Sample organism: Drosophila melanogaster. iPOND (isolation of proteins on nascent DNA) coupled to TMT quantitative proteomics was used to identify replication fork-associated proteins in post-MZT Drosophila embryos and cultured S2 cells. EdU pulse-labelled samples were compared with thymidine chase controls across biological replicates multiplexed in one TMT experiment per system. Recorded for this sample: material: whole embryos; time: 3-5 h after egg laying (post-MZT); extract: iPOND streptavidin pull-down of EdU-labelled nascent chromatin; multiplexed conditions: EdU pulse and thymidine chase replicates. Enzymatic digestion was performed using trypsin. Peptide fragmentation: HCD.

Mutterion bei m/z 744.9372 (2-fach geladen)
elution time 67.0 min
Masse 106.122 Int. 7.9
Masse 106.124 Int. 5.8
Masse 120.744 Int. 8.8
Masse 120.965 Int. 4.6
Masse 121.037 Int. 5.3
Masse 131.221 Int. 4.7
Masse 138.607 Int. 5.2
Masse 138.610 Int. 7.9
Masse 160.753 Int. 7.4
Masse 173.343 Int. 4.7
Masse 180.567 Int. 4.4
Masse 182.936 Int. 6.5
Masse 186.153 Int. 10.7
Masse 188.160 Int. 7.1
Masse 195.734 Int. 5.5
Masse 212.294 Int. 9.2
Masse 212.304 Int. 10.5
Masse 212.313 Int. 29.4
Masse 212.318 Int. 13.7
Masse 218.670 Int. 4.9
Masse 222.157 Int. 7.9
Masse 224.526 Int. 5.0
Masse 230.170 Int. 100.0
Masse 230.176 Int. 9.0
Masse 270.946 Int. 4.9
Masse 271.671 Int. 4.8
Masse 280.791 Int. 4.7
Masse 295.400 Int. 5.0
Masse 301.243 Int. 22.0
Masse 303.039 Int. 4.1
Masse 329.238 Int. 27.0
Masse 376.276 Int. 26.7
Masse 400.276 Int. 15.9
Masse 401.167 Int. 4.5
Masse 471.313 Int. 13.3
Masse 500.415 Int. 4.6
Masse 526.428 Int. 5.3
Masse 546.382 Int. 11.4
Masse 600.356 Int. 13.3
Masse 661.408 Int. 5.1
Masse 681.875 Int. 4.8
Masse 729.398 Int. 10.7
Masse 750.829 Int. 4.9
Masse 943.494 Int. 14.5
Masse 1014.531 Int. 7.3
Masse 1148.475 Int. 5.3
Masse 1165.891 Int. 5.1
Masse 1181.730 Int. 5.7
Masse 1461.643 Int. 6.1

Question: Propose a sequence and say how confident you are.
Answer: [TMT6plex]-VAAEEVDAVK[TMT6plex]
Certainty: 99%
Runners-up: n/a

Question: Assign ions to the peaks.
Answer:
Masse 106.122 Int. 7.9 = none
Masse 106.124 Int. 5.8 = none
Masse 120.744 Int. 8.8 = none
Masse 120.965 Int. 4.6 = none
Masse 121.037 Int. 5.3 = none
Masse 131.221 Int. 4.7 = none
Masse 138.607 Int. 5.2 = none
Masse 138.610 Int. 7.9 = none
Masse 160.753 Int. 7.4 = none
Masse 173.343 Int. 4.7 = none
Masse 180.567 Int. 4.4 = none
Masse 182.936 Int. 6.5 = none
Masse 186.153 Int. 10.7 = none
Masse 188.160 Int. 7.1 = none
Masse 195.734 Int. 5.5 = none
Masse 212.294 Int. 9.2 = none
Masse 212.304 Int. 10.5 = none
Masse 212.313 Int. 29.4 = none
Masse 212.318 Int. 13.7 = none
Masse 218.670 Int. 4.9 = none
Masse 222.157 Int. 7.9 = none
Masse 224.526 Int. 5.0 = none
Masse 230.170 Int. 100.0 = whole tag
Masse 230.176 Int. 9.0 = none
Masse 270.946 Int. 4.9 = none
Masse 271.671 Int. 4.8 = none
Masse 280.791 Int. 4.7 = none
Masse 295.400 Int. 5.0 = none
Masse 301.243 Int. 22.0 = a1
Masse 303.039 Int. 4.1 = none
Masse 329.238 Int. 27.0 = b1
Masse 376.276 Int. 26.7 = y1
Masse 400.276 Int. 15.9 = b2
Masse 401.167 Int. 4.5 = internal AAEE
Masse 471.313 Int. 13.3 = b3
Masse 500.415 Int. 4.6 = none
Masse 526.428 Int. 5.3 = none
Masse 546.382 Int. 11.4 = y3
Masse 600.356 Int. 13.3 = b4
Masse 661.408 Int. 5.1 = y4
Masse 681.875 Int. 4.8 = none
Masse 729.398 Int. 10.7 = b5
Masse 750.829 Int. 4.9 = none
Masse 943.494 Int. 14.5 = b7
Masse 1014.531 Int. 7.3 = b8
Masse 1148.475 Int. 5.3 = none
Masse 1165.891 Int. 5.1 = none
Masse 1181.730 Int. 5.7 = none
Masse 1461.643 Int. 6.1 = none

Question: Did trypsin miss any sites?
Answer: Zero.